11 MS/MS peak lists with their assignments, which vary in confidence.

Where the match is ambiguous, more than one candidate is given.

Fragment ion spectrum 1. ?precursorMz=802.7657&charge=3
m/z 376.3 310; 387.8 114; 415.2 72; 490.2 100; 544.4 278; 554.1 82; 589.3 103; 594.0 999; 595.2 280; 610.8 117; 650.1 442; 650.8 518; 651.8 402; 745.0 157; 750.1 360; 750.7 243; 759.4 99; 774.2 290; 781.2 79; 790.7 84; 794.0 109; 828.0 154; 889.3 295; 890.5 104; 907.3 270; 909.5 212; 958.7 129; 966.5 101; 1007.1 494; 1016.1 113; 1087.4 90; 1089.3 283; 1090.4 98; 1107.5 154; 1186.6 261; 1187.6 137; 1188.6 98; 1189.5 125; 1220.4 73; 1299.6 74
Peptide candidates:
#1 (tmt)-ISVGSDADLVIW(diox)DPDSVK(tmt), probability 0.40
Ion assignments: 376.3 is y1, 387.8 is y5 2+, 544.4 is b9 2+, 594.0 is b10 2+, 610.8 is y8 2+, 650.8 is b11 2+, 759.4 is b12 2+, 774.2 is y5 or y11 2+, 889.3 is y6, 890.5 is y6 isotope, 966.5 is b16 2+, 1007.1 is b17-H2O 2+, 1016.1 is b17 2+, 1087.4 is b9, 1107.5 is y7, 1186.6 is b10, 1187.6 is b10 isotope, 1220.4 is y8, 1299.6 is b11

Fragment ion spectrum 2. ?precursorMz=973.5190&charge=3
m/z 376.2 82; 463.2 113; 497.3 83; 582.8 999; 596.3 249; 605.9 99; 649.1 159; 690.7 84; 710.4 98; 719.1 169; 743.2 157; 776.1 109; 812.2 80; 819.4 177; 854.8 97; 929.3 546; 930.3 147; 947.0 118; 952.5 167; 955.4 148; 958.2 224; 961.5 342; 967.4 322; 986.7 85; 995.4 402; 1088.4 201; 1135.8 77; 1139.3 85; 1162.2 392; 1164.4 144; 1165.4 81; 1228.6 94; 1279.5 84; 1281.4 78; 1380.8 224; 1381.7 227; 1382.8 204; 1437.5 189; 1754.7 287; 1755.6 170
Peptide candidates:
#1 (tmt)-GPLVFGEPIAASLGTDGTH(cam)YWSK(tmt), probability 0.70
Ion assignments: 376.2 is y1, 463.2 is y2, 497.3 is b3, 582.8 is y7 2+, 596.3 is b4, 605.9 is b10 2+, 649.1 is y3, 690.7 is y9 2+, 719.1 is y10 2+, 743.2 is b5, 776.1 is y11 2+, 812.2 is y4, 819.4 is y12 2+, 854.8 is y13 2+, 929.3 is b7, 930.3 is b7 isotope, 947.0 is y15 2+, 967.4 is precursor-H2O 3+, 995.4 is y16 2+, 1088.4 is y18 2+, 1135.8 is b20 2+, 1139.3 is b9, 1162.2 is y19 2+, 1164.4 is y7, 1165.4 is y7 isotope, 1228.6 is b21 2+, 1279.5 is y8, 1281.4 is b11, 1437.5 is y10, 1754.7 is b16, 1755.6 is b16 isotope

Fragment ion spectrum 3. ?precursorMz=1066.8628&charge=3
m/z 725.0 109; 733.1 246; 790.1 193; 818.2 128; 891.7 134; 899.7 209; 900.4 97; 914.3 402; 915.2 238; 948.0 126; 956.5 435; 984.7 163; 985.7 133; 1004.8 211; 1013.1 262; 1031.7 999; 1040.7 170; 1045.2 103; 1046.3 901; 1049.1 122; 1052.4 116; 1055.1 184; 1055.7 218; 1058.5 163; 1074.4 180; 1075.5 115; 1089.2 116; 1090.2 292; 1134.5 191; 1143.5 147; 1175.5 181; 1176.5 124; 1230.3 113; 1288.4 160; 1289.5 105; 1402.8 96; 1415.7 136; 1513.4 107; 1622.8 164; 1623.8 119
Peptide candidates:
#1 (tmt)-NYEFM(ox)WNPHLGYILTC(cam)PSNLGTGLR, probability 0.35
Ion assignments: 899.7 is b12 2+, 914.3 is y9, 915.2 is y9 isotope, 1074.4 is y10, 1075.5 is y10 isotope, 1143.5 is b16 2+, 1175.5 is y11, 1176.5 is y11 isotope, 1230.3 is b7, 1288.4 is y12, 1289.5 is y12 isotope

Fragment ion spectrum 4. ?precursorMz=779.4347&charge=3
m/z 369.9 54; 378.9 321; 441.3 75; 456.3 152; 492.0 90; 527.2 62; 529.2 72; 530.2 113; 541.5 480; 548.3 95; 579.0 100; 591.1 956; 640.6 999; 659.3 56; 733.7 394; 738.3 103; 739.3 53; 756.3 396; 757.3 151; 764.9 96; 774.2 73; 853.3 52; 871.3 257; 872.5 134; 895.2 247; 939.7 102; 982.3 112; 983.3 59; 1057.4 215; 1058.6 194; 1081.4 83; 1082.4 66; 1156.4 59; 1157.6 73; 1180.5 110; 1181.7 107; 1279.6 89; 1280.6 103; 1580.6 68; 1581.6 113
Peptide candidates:
#1 (tmt)-IIPGADADVVVWDPE(-h2o)ATK(tmt), probability 0.45
#2 (tmt)-IIPGADADVVVWDPEAT(-h2o)K(tmt), probability 0.45
Positional isomers that this scan does not fully resolve.
Protein: Dihydropyrimidinase-related protein 5 (Dpysl5, Q9EQF6)
Ion assignments, assuming the first: 378.9 is y5 2+, 456.3 is b2, 529.2 is y7 2+, 530.2 is y3-H2O, 541.5 is b9 2+, 548.3 is y3, 591.1 is b10 2+, 640.6 is b11 2+, 659.3 is y4, 733.7 is b12 2+, 738.3 is y5-H2O, 756.3 is y5, 757.3 is y5 isotope, 853.3 is y6-H2O, 871.3 is y6, 872.5 is y6 isotope, 895.2 is b15 2+, 982.3 is b8, 983.3 is b8 isotope, 1057.4 is y7, 1081.4 is b9, 1082.4 is b9 isotope, 1156.4 is y8, 1180.5 is b10, 1279.6 is b11, 1580.6 is b13

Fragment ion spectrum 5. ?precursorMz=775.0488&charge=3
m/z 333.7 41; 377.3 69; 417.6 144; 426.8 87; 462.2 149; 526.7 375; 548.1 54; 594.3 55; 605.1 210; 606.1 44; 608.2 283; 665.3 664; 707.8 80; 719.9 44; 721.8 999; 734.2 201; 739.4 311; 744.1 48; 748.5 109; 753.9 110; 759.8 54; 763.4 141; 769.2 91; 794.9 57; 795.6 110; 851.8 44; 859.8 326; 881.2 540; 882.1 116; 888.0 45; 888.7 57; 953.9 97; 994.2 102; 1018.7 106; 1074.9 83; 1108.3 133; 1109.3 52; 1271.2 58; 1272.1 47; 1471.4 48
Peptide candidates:
#1 (tmt)-NH(cam)QSVAEYNIFEGMELR, probability 0.70
Ion assignments: 333.7 is b3 2+, 377.3 is b4 2+, 417.6 is b5-H2O 2+, 426.8 is b5 2+, 462.2 is b6 2+, 526.7 is b7 2+, 548.1 is y4, 605.1 is y5, 606.1 is y5 isotope, 608.2 is b8 2+, 665.3 is b9 2+, 721.8 is b10 2+, 734.2 is y6, 769.2 is precursor-H2O 3+, 795.6 is b11 2+, 859.8 is b12 2+, 881.2 is y7, 882.1 is y7 isotope, 888.7 is b13 2+, 953.9 is b14 2+, 994.2 is y8, 1018.7 is b15 2+, 1074.9 is b16 2+, 1108.3 is y9, 1109.3 is y9 isotope, 1271.2 is y10, 1272.1 is y10 isotope, 1471.4 is y12

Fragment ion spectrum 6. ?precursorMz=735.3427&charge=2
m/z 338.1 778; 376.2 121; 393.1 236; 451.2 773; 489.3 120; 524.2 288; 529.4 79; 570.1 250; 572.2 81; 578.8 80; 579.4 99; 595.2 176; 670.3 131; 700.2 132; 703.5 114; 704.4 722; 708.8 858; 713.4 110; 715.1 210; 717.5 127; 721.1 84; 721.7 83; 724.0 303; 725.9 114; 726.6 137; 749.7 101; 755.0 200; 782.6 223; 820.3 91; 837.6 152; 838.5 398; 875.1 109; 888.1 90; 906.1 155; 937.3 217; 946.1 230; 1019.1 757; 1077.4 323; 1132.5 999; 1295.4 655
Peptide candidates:
#1 (tmt)-YMAC(cam)C(triox)LLYR, probability 0.90
Chemical formula: C60[13C]4H101N14[15N]O18S3
Monoisotopic mass: 1468.6716 Da
Precursor error: -0.5 ppm
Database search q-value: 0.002
Ion assignments: 338.1 is y2, 393.1 is b1, 451.2 is y3, 524.2 is b2, 595.2 is b3, 715.1 is y5, 755.0 is b4, 875.1 is y6, 888.1 is b5-H2O, 906.1 is b5, 946.1 is y7, 1019.1 is b6, 1077.4 is y8, 1132.5 is b7, 1295.4 is b8

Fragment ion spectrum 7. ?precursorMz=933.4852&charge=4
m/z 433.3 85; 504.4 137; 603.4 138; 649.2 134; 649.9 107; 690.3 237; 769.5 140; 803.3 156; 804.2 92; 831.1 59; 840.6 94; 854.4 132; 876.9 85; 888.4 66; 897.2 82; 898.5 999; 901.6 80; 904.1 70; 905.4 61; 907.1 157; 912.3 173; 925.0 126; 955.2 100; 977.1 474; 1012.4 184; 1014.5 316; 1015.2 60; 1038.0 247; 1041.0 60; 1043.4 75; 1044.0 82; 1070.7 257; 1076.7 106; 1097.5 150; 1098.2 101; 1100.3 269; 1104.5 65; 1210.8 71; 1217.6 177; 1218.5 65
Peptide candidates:
#1 (tmt)-FSAVQVLEH(cam)PWVNDDGLPENEHQLSVAGK(tmt), probability 0.60
Ion assignments: 433.3 is y2, 504.4 is y3, 603.4 is y4, 649.2 is b9 2+, 690.3 is y5, 769.5 is y12 2+, 803.3 is y6, 804.2 is y6 isotope, 840.6 is b12 2+, 854.4 is y14 2+, 876.9 is y21 3+, 912.3 is y15 2+, 955.2 is b14 2+, 977.1 is b23 3+, 1012.4 is b15 2+, 1014.5 is b24 3+, 1041.0 is b16 2+, 1097.5 is b17 2+, 1100.3 is b27 3+, 1210.8 is b19 2+, 1217.6 is y20 2+

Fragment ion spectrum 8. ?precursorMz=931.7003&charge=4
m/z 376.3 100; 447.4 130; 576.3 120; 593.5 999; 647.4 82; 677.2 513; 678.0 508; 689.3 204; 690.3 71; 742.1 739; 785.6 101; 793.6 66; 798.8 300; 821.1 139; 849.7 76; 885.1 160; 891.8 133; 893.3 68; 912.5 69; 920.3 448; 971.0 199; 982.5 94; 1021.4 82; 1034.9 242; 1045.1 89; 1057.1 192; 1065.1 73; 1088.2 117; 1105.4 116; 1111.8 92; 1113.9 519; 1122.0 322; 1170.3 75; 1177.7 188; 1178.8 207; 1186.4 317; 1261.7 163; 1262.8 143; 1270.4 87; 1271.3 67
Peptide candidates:
#1 (tmt)-GEGESP(ox)PVNGTDEAAGATGDAIEPAPPSQEAEAK(tmt), probability 0.20
#2 (tmt)-GEGESPP(ox)VNGTDEAAGATGDAIEPAPPSQEAEAK(tmt), probability 0.15
#3 (tmt)-GEGESPPVNGTDEAAGATGDAIEP(ox)APPSQEAEAK(tmt), probability 0.10
Positional isomers that this scan does not fully resolve.
Ion assignments, assuming the first: 376.3 is y1, 447.4 is y2, 576.3 is y3, 593.5 is y9 2+, 647.4 is y4, 677.2 is y11 2+, 689.3 is b5, 690.3 is b5 isotope, 742.1 is y12 2+, 793.6 is b14 2+, 798.8 is y13 2+, 891.8 is y15 2+, 893.3 is b17 2+, 920.3 is y16 2+, 971.0 is y17 2+, 1034.9 is y19 2+, 1065.1 is b21 2+, 1105.4 is y21 2+, 1122.0 is b22 2+, 1170.3 is y22 2+, 1186.4 is b23 2+, 1270.4 is b25 2+ or b11

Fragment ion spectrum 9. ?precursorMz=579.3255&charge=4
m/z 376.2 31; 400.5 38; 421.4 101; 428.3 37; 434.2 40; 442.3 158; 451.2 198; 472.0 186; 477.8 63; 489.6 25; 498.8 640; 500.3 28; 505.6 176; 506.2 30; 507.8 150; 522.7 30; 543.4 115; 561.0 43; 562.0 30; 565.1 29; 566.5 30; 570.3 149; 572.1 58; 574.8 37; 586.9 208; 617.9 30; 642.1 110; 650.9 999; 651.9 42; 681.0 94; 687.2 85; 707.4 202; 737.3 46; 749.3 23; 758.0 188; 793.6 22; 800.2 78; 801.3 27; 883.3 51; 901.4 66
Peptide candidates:
#1 (tmt)-DNIDITLQW(diox)LIQHSK(tmt), probability 0.90
Chemical formula: C98[13C]8H170N24[15N]2O31
Monoisotopic mass: 2313.2734 Da
Precursor error: -0.2 ppm
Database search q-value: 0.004
Ion assignments: 376.2 is y1, 421.4 is y5 2+, 451.2 is b6 2+, 472.0 is y9 3+, 498.8 is b7-H2O 2+, 505.6 is y10 3+, 507.8 is b7 2+, 543.4 is y11 3+, 572.1 is b3, 586.9 is y7 2+, 650.9 is y8 2+, 681.0 is b9 2+, 687.2 is b4, 707.4 is y9 2+, 737.3 is b10 2+, 758.0 is y10 2+, 800.2 is b5, 801.3 is b5 isotope, 883.3 is b6-H2O, 901.4 is b6

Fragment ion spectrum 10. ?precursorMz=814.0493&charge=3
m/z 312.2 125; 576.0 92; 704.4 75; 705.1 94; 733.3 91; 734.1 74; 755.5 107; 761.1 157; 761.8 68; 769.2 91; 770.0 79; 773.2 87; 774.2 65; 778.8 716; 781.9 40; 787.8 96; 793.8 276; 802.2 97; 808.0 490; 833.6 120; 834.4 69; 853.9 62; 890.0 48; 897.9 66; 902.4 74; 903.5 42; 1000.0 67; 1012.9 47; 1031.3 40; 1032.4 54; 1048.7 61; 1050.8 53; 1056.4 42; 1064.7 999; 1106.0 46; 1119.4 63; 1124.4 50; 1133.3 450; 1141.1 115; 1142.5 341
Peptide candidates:
#1 (tmt)-NAN(deam)GFPYREEEEGAFGEHR with an M+1 precursor, probability 0.60
#2 (tmt)-NANGFPYREEEEGAFGEHR with an M+2 precursor, probability 0.10
The extra dalton could be deamidation or an isotope peak.
Ion assignments, assuming the first: 312.2 is y2, 576.0 is b8 2+, 705.1 is b10 2+, 761.1 is b11-NH3 2+, 769.2 is b11 2+, 773.2 is y7, 808.0 is precursor-H2O 3+, 833.6 is b12 2+, 897.9 is b14 2+, 902.4 is y8, 903.5 is y8 isotope, 1000.0 is b16 2+, 1012.9 is y17 2+, 1031.3 is y9, 1048.7 is y18 2+, 1064.7 is b17 2+, 1133.3 is b18 2+

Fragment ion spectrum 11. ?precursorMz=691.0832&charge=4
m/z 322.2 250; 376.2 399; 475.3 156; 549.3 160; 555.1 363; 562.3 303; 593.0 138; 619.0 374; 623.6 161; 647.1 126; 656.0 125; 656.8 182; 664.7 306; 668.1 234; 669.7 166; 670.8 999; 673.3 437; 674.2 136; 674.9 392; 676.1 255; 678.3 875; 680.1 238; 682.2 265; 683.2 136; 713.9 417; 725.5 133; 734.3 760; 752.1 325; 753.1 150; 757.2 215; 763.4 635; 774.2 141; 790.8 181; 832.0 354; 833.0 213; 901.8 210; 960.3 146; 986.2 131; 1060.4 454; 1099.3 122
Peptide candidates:
#1 (tmt)-SC(cam)C(cam)DYALHVDITHWN(-nh3)DSVK(tmt), probability 0.70
Ion assignments: 376.2 is y1, 475.3 is y2, 555.1 is y12 3+, 562.3 is y3, 619.0 is b8 2+, 656.8 is y9 2+, 668.1 is b9 2+, 670.8 is y15 3+, 713.9 is y10 2+, 734.3 is b16 3+ or b4-H2O, 752.1 is b4, 753.1 is b4 isotope, 763.4 is y11 2+, 774.2 is y5, 832.0 is y12 2+, 901.8 is b13 2+, 960.3 is y6, 986.2 is b6, 1099.3 is b7

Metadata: Material from Mus musculus was analysed. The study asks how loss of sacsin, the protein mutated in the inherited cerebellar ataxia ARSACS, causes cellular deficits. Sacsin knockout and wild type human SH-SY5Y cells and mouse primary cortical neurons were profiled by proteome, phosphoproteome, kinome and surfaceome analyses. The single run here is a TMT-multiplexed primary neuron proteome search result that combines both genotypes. Proteolysis: trypsin. Fragmentation was carried out by CID. The fragment scans are low resolution (about ±0.5 m/z).